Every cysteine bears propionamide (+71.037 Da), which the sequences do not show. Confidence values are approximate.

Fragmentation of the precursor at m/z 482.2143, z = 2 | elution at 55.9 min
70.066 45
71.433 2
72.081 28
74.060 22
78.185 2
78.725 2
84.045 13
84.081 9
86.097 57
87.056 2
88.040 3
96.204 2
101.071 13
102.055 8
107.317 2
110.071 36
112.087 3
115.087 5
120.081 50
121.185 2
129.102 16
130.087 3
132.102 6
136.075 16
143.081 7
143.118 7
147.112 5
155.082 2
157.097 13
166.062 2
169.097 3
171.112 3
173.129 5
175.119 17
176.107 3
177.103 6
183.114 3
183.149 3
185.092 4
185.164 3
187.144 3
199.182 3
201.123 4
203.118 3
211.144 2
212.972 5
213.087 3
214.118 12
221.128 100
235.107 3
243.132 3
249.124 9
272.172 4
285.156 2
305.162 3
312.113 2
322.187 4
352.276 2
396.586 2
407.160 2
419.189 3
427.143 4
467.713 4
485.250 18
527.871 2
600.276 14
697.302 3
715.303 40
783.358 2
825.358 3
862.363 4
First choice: TFDDYFR [very strong]
Calculated monoisotopic mass: 962.4134 Da | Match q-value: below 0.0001 | From protein: Alpha-mannosidase (MAN2A1, F1N7T2) | Location: 184-190 | Precursor neutral mass: 962.414 Da | Residues the ladder does not order: none
Marked peaks:
- 74.060: a1
- 88.040: imm. D
- 112.087: imm. R-NH3
- 120.081: imm. F
- 136.075: imm. Y
- 175.119: y1
- 221.128: a2
- 249.124: b2
- 305.162: y2-NH3
- 322.187: y2
- 485.250: y3
- 600.276: y4
- 715.303: y5
- 862.363: y6

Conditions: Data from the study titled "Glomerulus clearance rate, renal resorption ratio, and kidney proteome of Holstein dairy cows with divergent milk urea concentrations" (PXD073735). The sample material stems from Bos taurus. Experimental condition: strain: German Holstein; material: kidney cortex and medulla; medium: total mixed ration, 15% crude protein. The peptides come from proteins digested with trypsin. MS used: Q Exactive HF.